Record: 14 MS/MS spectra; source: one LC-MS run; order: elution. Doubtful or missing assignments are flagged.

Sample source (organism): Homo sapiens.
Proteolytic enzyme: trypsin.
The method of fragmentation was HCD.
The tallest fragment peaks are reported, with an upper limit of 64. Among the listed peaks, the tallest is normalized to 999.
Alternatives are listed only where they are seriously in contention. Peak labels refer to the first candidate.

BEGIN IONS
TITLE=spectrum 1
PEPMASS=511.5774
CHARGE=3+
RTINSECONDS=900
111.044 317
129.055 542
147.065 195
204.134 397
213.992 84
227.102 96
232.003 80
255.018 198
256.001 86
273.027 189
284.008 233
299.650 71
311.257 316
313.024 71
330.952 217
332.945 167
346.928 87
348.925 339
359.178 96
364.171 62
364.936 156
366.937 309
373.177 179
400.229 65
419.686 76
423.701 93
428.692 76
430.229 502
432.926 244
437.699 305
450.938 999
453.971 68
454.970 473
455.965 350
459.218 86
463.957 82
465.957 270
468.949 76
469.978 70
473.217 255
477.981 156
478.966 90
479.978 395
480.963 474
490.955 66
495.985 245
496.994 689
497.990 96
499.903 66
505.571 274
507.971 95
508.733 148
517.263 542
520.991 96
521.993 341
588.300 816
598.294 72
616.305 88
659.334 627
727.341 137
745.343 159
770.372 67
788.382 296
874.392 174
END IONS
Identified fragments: 204.134 -> y2+; 299.650 -> b5-H2O++; 364.171 -> b6-H2O++; 373.177 -> b6++; 400.229 -> b3+; 428.692 -> b7-H2O++; 430.229 -> y4+; 437.699 -> b7++; 459.218 -> y9++; 473.217 -> b8++; 505.571 -> prec-H2O+++; 508.733 -> b9++; 517.263 -> y5+; 588.300 -> y6+; 598.294 -> b5-H2O+; 616.305 -> b5+; 659.334 -> y7+; 727.341 -> b6-H2O+; 745.343 -> b6+; 770.372 -> y8-H2O+; 788.382 -> y8+; 874.392 -> b7+
Top candidate: RKDSEEEAASPEGK, 99%
Formula: C61H101N19O27 | Explained intensity: 37% | Cleavages seen: 8 of 13 | Order taken from the database: R1-D3, S4-E5, P11-E12, G13-K14

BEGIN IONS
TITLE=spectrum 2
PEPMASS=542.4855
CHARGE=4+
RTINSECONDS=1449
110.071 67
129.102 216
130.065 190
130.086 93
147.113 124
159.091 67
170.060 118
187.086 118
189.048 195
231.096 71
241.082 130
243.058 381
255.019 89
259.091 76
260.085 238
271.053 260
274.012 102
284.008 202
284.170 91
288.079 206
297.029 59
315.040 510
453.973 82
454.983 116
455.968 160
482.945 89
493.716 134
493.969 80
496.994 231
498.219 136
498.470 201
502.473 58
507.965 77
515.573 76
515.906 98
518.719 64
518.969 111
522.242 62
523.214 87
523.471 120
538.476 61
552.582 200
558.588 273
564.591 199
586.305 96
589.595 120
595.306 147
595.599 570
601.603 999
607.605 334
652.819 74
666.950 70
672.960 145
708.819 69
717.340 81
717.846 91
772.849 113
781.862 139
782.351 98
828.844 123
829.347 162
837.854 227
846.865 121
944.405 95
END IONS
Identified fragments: 110.071 -> Imm-H; 129.102 -> y1-H2O+; 130.086 -> y1-NH3+; 147.113 -> y1+; 159.091 -> Imm-W; 284.170 -> y2+; 502.473 -> y15++++; 564.591 -> y13+++; 586.305 -> y9-H2O++; 595.306 -> y9++; 607.605 -> y14+++; 652.819 -> y10++; 717.340 -> y11++; 717.846 -> y11++ iso1; 772.849 -> y12-H2O++; 781.862 -> y12++
Top candidate: C[+57.0215]WEEEEDHEKERPEHK, 99%
Formula: C90H131N27O34S | Explained intensity: 20% | Cleavages seen: 9 of 15 | Order taken from the database: H8-E14

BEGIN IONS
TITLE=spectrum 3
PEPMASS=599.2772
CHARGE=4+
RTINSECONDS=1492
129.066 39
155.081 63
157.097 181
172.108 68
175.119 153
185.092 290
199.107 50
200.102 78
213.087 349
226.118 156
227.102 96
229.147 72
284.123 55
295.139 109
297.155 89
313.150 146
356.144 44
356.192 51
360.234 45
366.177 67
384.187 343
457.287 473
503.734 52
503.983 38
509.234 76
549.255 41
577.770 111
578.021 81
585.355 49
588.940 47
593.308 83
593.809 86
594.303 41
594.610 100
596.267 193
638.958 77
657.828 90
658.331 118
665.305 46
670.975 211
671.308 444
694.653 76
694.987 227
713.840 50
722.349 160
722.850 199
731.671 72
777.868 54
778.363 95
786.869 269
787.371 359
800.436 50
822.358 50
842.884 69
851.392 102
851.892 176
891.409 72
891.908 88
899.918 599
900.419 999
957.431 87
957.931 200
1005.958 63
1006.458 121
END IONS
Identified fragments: 155.081 -> int(PG); 157.097 -> a2+; 172.108 -> y3-NH3++; 175.119 -> y1+; 185.092 -> b2+; 199.107 -> int(PE-CO); 200.102 -> int(QA); 213.087 -> int(PD); 226.118 -> int(PQ); 227.102 -> int(PE); 229.147 -> y4++; 284.123 -> int(APD); 295.139 -> b3-H2O+; 297.155 -> int(PQA); 313.150 -> b3+; 356.144 -> int(PEE); 356.192 -> a4+; 360.234 -> y3+; 366.177 -> b4-H2O+; 384.187 -> b4+; 457.287 -> y4+; 509.234 -> int(PQAPD); 593.308 -> y10++; 593.809 -> y10++ iso1; 596.267 -> b6+; 657.828 -> y11++; 658.331 -> y11++ iso1; 670.975 -> y17+++; 671.308 -> y17+++ iso1; 694.653 -> y18+++; 713.840 -> y12-NH3++; 722.349 -> y12++; 722.850 -> y12++ iso1; 777.868 -> y13-H2O++; 778.363 -> y13-NH3++; 786.869 -> y13++; 787.371 -> y13++ iso1; 800.436 -> y7+; 822.358 -> b8+; 842.884 -> y14-NH3++; 851.392 -> y14++; 851.892 -> y14++ iso1; 891.409 -> y15-NH3++; 891.908 -> y15-NH3++ iso1; 899.918 -> y15++; 900.419 -> y15++ iso1; 957.431 -> y16++; 1005.958 -> y17++; 1006.458 -> y17++ iso1
Top candidate: SPQAPDPEEEENRDSQQPGKR, 99%
Formula: C96H152N32O40 | Explained intensity: 87% | Cleavages seen: 14 of 20 | Order taken from the database: S1-P2, N12-D14, S15-Q17, G19-K20

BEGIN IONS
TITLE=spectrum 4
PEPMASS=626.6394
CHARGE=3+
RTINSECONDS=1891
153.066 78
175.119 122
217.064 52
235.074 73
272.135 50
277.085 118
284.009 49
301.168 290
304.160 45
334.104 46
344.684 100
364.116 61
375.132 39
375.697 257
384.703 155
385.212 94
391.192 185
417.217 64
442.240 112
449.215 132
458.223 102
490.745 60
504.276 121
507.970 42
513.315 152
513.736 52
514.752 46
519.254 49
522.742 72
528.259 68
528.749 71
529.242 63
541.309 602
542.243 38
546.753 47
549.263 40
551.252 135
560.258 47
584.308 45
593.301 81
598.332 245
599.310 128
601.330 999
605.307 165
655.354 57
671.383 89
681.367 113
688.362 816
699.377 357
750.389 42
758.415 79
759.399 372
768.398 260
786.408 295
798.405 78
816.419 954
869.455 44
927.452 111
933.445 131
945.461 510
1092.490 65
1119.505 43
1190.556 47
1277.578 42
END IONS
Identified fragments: 175.119 -> y1+; 217.064 -> int(SM[+15.9949]-H2O); 235.074 -> int(SM[+15.9949]); 272.135 -> b2+; 277.085 -> int(M[+15.9949]E); 301.168 -> y5++; 304.160 -> y2+; 334.104 -> int(M[+15.9949]EG); 344.684 -> y6++; 364.116 -> int(SM[+15.9949]E); 384.703 -> b8-H2O++; 391.192 -> y3+; 442.240 -> b4+; 458.223 -> b9-H2O++; 504.276 -> y4+; 513.315 -> a5+; 514.752 -> y10-CH4SO++; 522.742 -> b10-H2O++; 541.309 -> b5+; 546.753 -> y10++; 551.252 -> b11-H2O++; 560.258 -> b11++; 584.308 -> y5-NH3+; 598.332 -> b6+; 601.330 -> y5+; 605.307 -> prec-CH4SO+++; 671.383 -> a7+; 681.367 -> b7-H2O+; 688.362 -> y6+; 699.377 -> b7+; 758.415 -> a8+; 759.399 -> y7+; 768.398 -> b8-H2O+; 786.408 -> b8+; 798.405 -> y8-H2O+; 816.419 -> y8+; 927.452 -> y9-H2O+; 933.445 -> b9+; 945.461 -> y9+; 1092.490 -> y10+; 1119.505 -> b11+; 1190.556 -> b12+; 1277.578 -> b13+
Top candidate: RDLGVGTSM[+15.9949]EGASPLSER, 99%
Formula: C75H128N24O30S | Explained intensity: 85% | Cleavages seen: 15 of 17 | Order taken from the database: R1-D2, L3-G4

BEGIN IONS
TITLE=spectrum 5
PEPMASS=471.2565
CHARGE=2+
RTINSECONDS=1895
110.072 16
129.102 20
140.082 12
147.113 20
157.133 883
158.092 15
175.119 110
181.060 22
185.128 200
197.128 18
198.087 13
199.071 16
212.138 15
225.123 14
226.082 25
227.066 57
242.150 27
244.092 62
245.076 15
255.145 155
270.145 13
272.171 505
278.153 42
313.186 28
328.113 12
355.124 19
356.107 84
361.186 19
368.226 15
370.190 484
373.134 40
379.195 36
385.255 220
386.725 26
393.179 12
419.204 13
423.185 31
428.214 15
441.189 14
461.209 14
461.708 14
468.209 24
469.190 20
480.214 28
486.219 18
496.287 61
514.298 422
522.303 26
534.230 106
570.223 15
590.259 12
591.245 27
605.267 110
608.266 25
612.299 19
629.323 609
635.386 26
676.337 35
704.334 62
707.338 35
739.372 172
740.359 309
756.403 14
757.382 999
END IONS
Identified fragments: 157.133 -> a2+; 158.092 -> y1-NH3+; 175.119 -> y1+; 185.128 -> b2+; 242.150 -> int(IQ); 244.092 -> int(QD); 245.076 -> int(DQ[+0.9840]); 255.145 -> y2-NH3+; 272.171 -> y2+; 313.186 -> b3+; 368.226 -> y3-NH3+; 370.190 -> y6-H2O++; 373.134 -> int(QDQ[+0.9840]); 379.195 -> y6++; 385.255 -> y3+; 428.214 -> b4+; 486.219 -> int(IQDQ[+0.9840]); 496.287 -> y4-H2O+; 514.298 -> y4+; 612.299 -> y5-NH3+; 629.323 -> y5+; 739.372 -> y6-H2O+; 740.359 -> y6-NH3+; 757.382 -> y6+
Top candidate: AIQDQ[+0.9840]LPR, 99%
Formula: C40H68N12O14 | Explained intensity: 83% | Cleavages seen: 6 of 7 | Order taken from the database: A1-I2

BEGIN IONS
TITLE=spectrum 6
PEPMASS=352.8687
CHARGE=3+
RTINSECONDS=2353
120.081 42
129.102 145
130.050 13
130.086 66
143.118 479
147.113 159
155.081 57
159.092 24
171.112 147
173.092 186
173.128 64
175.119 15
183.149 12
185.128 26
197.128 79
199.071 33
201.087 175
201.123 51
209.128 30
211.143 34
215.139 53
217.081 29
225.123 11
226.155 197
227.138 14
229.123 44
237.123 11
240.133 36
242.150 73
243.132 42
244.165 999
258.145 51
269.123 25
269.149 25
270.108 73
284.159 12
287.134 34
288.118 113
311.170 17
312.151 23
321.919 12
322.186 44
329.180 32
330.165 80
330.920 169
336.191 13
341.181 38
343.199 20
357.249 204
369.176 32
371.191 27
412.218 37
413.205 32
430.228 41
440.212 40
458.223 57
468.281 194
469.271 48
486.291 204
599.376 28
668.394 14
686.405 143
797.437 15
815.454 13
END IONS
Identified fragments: 129.102 -> y1-H2O+; 130.086 -> y1-NH3+; 143.118 -> a2+; 147.113 -> y1+; 171.112 -> b2+; 173.092 -> int(AE-CO); 173.128 -> int(SL-CO); 183.149 -> int(LP-CO); 185.128 -> int(LA); 199.071 -> int(ES-H2O); 201.087 -> int(AE); 201.123 -> int(SL); 211.143 -> int(LP); 215.139 -> int(LE-CO); 217.081 -> int(ES); 225.123 -> int(LE-H2O); 226.155 -> y2-H2O+; 227.138 -> y2-NH3+; 242.150 -> b3+; 243.132 -> int(LE); 244.165 -> y2+; 270.108 -> int(AES-H2O); 288.118 -> int(AES); 330.165 -> int(ESL); 343.199 -> a4+; 357.249 -> y3+; 371.191 -> b4+; 430.228 -> a5+; 440.212 -> b5-H2O+; 458.223 -> b5+; 468.281 -> y4-H2O+; 486.291 -> y4+; 599.376 -> y5+; 668.394 -> y6-H2O+; 686.405 -> y6+; 797.437 -> y7-H2O+; 815.454 -> y7+
Top candidate: GLAESLELPK, 99%
Formula: C47H81N11O16 | Explained intensity: 81% | Cleavages seen: 8 of 9 | Order taken from the database: G1-L2

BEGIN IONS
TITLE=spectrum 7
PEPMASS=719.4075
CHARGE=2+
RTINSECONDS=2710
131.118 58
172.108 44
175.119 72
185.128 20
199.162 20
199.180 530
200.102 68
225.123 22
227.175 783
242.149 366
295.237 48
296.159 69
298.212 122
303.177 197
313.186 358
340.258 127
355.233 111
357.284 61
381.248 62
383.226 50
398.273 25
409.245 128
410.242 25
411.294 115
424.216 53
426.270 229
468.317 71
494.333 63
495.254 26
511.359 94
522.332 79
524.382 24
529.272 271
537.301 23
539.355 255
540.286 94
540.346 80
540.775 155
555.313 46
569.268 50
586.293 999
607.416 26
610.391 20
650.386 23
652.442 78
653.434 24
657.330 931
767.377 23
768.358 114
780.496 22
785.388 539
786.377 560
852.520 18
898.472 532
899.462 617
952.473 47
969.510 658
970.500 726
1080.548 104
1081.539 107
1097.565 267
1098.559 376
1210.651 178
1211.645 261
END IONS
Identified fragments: 172.108 -> int(QA-CO); 175.119 -> y1+; 185.128 -> int(AL); 199.180 -> a2+; 200.102 -> int(QA); 227.175 -> b2+; 242.149 -> int(LQ); 303.177 -> y3+; 313.186 -> int(LQA); 340.258 -> b3+; 355.233 -> int(LLQ); 426.270 -> int(LLQA); 468.317 -> b4+; 511.359 -> a5+; 522.332 -> b5-NH3+; 529.272 -> y5+; 539.355 -> b5+; 540.775 -> y11-H2O++; 569.268 -> y6-NH3+; 586.293 -> y6+; 652.442 -> b6+; 657.330 -> y7+; 768.358 -> y8-H2O+; 786.377 -> y8+; 852.520 -> b8+; 899.462 -> y9+; 952.473 -> y10-H2O+; 970.500 -> y10+; 1080.548 -> y11-H2O+; 1081.539 -> y11-NH3+; 1098.559 -> y11+; 1211.645 -> y12+
Top candidate: LLLQALQ[+0.9840]AGPEGAR, 70%; alternatively LLLQALQAGPEGAR isolated at M+1, 20%

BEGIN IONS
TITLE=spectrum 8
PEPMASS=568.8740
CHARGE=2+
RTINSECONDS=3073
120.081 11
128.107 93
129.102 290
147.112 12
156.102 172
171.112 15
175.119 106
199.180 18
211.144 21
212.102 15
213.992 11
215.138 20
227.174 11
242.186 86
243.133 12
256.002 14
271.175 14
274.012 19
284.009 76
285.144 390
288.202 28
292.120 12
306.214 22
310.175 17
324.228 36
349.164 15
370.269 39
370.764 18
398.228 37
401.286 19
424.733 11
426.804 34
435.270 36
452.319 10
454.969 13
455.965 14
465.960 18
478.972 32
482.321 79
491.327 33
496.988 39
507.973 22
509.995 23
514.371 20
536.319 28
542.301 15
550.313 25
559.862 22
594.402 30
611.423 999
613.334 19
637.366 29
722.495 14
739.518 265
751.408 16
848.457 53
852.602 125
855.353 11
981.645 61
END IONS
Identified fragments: 128.107 -> a1+; 156.102 -> b1+; 175.119 -> y1+; 199.180 -> int(LL-CO); 211.144 -> int(PL); 215.138 -> int(EL-CO); 227.174 -> int(LL); 242.186 -> int(LK); 243.133 -> int(EL); 271.175 -> y2-NH3+; 285.144 -> b2+; 288.202 -> y2+; 306.214 -> y5++; 324.228 -> int(PLL); 398.228 -> b3+; 401.286 -> y3+; 426.804 -> y7++; 452.319 -> int(LKPL); 482.321 -> y8-H2O++; 491.327 -> y8++; 514.371 -> y4+; 559.862 -> prec-H2O++; 594.402 -> y5-NH3+; 611.423 -> y5+; 722.495 -> y6-NH3+; 739.518 -> y6+; 852.602 -> y7+; 981.645 -> y8+
Top candidate: [+42.0106]-LELKPLLLR, 99%
Formula: C54H97N13O13 | Explained intensity: 74% | Cleavages seen: 8 of 8 | Order taken from the database: none

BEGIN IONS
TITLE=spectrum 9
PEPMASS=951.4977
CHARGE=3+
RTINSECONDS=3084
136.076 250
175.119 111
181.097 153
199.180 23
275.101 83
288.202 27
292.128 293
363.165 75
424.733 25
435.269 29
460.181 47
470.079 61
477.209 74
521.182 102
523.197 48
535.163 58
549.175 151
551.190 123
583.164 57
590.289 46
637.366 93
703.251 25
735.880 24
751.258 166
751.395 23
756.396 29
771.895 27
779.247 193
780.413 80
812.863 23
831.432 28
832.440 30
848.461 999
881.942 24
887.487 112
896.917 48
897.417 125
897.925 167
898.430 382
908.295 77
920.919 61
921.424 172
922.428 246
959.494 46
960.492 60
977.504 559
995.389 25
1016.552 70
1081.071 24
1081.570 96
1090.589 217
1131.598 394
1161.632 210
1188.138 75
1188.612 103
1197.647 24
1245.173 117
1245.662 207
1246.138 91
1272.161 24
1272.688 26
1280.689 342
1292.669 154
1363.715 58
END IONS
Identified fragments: 136.076 -> Imm-Y; 175.119 -> y1+; 275.101 -> b2-NH3+; 288.202 -> y2+; 292.128 -> b2+; 363.165 -> b3+; 424.733 -> y7++; 435.269 -> y3+; 460.181 -> b4-NH3+; 477.209 -> b4+; 590.289 -> b5+; 637.366 -> y5+; 735.880 -> b13-H2O++; 771.895 -> b14-NH3++; 780.413 -> b14++; 831.432 -> y7-NH3+; 832.440 -> y7-NH3+ iso1; 848.461 -> y7+; 921.424 -> b8+; 922.428 -> b8+ iso1; 959.494 -> y8-H2O+; 960.492 -> y8-NH3+; 977.504 -> y8+; 1016.552 -> y18++; 1081.071 -> y19++; 1081.570 -> y19++ iso1; 1090.589 -> y9+; 1131.598 -> y20++; 1161.632 -> y10+; 1188.138 -> y21++; 1245.173 -> y22++; 1272.161 -> y23-NH3++; 1280.689 -> y23++; 1292.669 -> y11+; 1363.715 -> y12+
Top candidate: YQANITETQRLGLAMALEPNTTFLR isolated at M+1, 90%
Formula: C125H203N35O39S | Explained intensity: 66% | Cleavages seen: 17 of 24 | Order taken from the database: Y1-Q2, Q9-L13, P19-N20

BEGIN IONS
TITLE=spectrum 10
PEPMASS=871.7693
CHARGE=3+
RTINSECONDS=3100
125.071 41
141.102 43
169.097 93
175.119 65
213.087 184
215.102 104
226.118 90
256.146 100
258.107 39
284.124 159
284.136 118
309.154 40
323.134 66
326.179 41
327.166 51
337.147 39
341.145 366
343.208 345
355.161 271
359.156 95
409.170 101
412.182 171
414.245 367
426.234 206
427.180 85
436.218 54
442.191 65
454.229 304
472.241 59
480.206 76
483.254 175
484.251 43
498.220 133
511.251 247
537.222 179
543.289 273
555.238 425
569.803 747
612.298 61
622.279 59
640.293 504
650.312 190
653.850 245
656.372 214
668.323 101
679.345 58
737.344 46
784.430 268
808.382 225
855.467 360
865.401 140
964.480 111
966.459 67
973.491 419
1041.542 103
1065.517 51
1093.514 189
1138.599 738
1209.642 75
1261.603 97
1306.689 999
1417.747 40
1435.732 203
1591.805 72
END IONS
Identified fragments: 141.102 -> int(PA-CO); 169.097 -> int(PA); 175.119 -> y1+; 213.087 -> int(PD); 215.102 -> b2+; 226.118 -> int(PGA); 258.107 -> int(GAE); 284.124 -> int(PDA); 326.179 -> y3-NH3+; 341.145 -> int(PDAG); 343.208 -> y3+; 355.161 -> int(PGAE); 409.170 -> b4-H2O+; 412.182 -> int(PGAEG); 414.245 -> y4+; 427.180 -> b4+; 454.229 -> int(PDAGL); 480.206 -> b5-H2O+; 498.220 -> b5+; 511.251 -> int(PGAEGV); 543.289 -> y5+; 555.238 -> b6+; 569.803 -> y10++; 650.312 -> b7-H2O+; 653.850 -> y12++; 656.372 -> y6+; 668.323 -> b7+; 784.430 -> y7+; 855.467 -> y8+; 964.480 -> y19-H2O++; 973.491 -> y19++; 1041.542 -> y9+; 1138.599 -> y10+; 1209.642 -> y11+; 1306.689 -> y12+; 1435.732 -> y13+
Top candidate: [+42.0106]-ATPDAGLPGAEGVEPAPWAQLEAPAR, 99%
Formula: C116H177N31O38 | Explained intensity: 75% | Cleavages seen: 17 of 25 | Order taken from the database: A1-T2, P3-D4, P8-V13, P24-A25

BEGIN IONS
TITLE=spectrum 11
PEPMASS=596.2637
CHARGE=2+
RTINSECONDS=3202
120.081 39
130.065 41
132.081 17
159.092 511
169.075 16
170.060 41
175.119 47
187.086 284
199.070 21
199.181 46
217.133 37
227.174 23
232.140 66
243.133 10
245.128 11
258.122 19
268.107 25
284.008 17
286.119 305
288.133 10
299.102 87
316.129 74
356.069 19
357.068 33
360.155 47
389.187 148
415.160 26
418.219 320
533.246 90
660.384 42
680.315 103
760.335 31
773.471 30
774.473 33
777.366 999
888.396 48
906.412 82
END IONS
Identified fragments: 120.081 -> Imm-F; 159.092 -> Imm-W; 175.119 -> y1+; 217.133 -> int(PF-CO); 232.140 -> y2+; 245.128 -> int(PF); 258.122 -> a2+; 268.107 -> b2-H2O+; 286.119 -> b2+; 288.133 -> int(WE-CO); 316.129 -> int(WE); 360.155 -> int(PFD); 389.187 -> y6++; 415.160 -> b3+; 418.219 -> y3+; 533.246 -> y4+; 680.315 -> y5+; 760.335 -> y6-NH3+; 777.366 -> y6+; 888.396 -> y7-H2O+; 906.412 -> y7+
Top candidate: [+42.0106]-GWEPFDWGR, 99%
Formula: C57H70N14O15 | Explained intensity: 80% | Cleavages seen: 7 of 8 | Order taken from the database: G1-W2

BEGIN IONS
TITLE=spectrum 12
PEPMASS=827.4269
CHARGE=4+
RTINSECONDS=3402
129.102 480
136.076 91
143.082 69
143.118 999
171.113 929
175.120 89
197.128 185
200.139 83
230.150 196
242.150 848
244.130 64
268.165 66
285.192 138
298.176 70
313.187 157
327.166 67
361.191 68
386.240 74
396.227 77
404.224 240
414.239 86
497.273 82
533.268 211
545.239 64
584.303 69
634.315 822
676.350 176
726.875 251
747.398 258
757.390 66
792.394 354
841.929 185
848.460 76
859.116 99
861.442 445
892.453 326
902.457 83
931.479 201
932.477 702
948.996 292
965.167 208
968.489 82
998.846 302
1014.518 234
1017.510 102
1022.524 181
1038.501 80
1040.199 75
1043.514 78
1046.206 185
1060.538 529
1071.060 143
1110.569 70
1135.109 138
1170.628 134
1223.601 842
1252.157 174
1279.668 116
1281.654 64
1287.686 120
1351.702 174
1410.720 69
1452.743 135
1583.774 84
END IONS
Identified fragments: 136.076 -> Imm-Y; 143.082 -> int(AA); 143.118 -> a2+; 171.113 -> b2+; 175.120 -> y1+; 200.139 -> int(AK); 230.150 -> int(TK); 242.150 -> b3+; 244.130 -> int(AAT); 285.192 -> a4+; 313.187 -> b4+; 361.191 -> int(MTK); 386.240 -> a5+; 396.227 -> b5-H2O+; 404.224 -> y3+; 414.239 -> b5+; 497.273 -> b6-H2O+; 533.268 -> y4+; 584.303 -> b7-H2O+; 634.315 -> y5+; 676.350 -> y11++; 726.875 -> y12++; 747.398 -> y6+; 792.394 -> y13++; 841.929 -> y14++; 861.442 -> y7+; 892.453 -> y15++; 902.457 -> y23+++; 931.479 -> y24+++; 932.477 -> y8+; 948.996 -> y16++; 965.167 -> y25+++; 968.489 -> b27+++; 998.846 -> y26+++; 1014.518 -> y17++; 1022.524 -> y27+++; 1038.501 -> b11+; 1043.514 -> y9-NH3+; 1046.206 -> y28+++; 1060.538 -> y9+; 1071.060 -> y18++; 1135.109 -> y19++; 1170.628 -> y20++; 1223.601 -> y10+; 1252.157 -> y21++; 1279.668 -> b13+; 1287.686 -> y22++; 1351.702 -> y11+; 1410.720 -> b14+; 1452.743 -> y12+; 1583.774 -> y13+
Top candidate: GLAATTSMAYAKLMLTVMTKYQANITETQR, 99%
Formula: C143H240N38O45S3 | Explained intensity: 90% | Cleavages seen: 27 of 29 | Order taken from the database: G1-L2, T28-Q29

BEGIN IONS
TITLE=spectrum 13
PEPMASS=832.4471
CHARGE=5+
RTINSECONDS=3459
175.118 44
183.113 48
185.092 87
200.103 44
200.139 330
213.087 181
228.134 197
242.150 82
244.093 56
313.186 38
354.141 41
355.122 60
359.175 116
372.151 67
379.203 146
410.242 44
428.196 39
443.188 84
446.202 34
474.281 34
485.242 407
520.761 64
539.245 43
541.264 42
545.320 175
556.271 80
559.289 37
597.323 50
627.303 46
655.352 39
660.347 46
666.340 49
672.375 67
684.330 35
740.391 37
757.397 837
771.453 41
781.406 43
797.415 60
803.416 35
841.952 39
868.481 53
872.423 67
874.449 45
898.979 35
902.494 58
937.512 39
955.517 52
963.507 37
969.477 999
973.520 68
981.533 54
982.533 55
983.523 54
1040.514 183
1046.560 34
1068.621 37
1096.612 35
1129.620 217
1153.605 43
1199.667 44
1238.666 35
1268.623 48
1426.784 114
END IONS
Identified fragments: 175.118 -> y1+; 185.092 -> int(PS); 200.103 -> int(AQ); 200.139 -> a2+; 213.087 -> int(PD); 228.134 -> b2+; 242.150 -> int(LQ); 244.093 -> int(QD); 313.186 -> int(QIA); 359.175 -> b3+; 372.151 -> int(QQD); 379.203 -> y6++; 428.196 -> b4-H2O+; 443.188 -> int(AQQD); 446.202 -> b4+; 474.281 -> y3+; 485.242 -> y8++; 520.761 -> y9++; 545.320 -> y4+; 559.289 -> b5+; 597.323 -> int(PESGLL); 655.352 -> b6-NH3+; 660.347 -> y5+; 672.375 -> b6+; 757.397 -> y6+; 803.416 -> b7+; 872.423 -> y7+; 874.449 -> b8+; 898.979 -> b17++; 955.517 -> b18++; 969.477 -> y8+; 973.520 -> b9+; 1040.514 -> y9+; 1046.560 -> b20-H2O++; 1129.620 -> b10+; 1153.605 -> y10+; 1268.623 -> y11+; 1426.784 -> b13+
Top candidate: NLMSLLMAVRPSLPESGLLSVLQIAQQDLAPDPDAWLR, 99%
Formula: C185H305N49O55S2 | Explained intensity: 81% | Cleavages seen: 22 of 37 | Order taken from the database: N1-L2, P11-L13, P14-G17, L19-Q27, W36-L37

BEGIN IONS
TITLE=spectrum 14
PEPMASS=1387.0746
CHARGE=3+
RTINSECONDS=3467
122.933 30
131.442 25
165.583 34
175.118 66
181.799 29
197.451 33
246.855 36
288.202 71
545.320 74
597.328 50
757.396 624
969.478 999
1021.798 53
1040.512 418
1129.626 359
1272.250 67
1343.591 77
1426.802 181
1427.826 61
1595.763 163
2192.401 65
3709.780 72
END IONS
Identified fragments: 175.118 -> y1+; 288.202 -> y2+; 545.320 -> y4+; 757.396 -> y6+; 969.478 -> y8+; 1040.512 -> y9+; 1129.626 -> b10+; 1426.802 -> b13+; 1595.763 -> y14+
Top candidate: NLMSLLMAVRPSLPESGLLSVLQIAQQDLAPDPDAWLR isolated at M+1, 60%; alternatively another sequence or form, 40%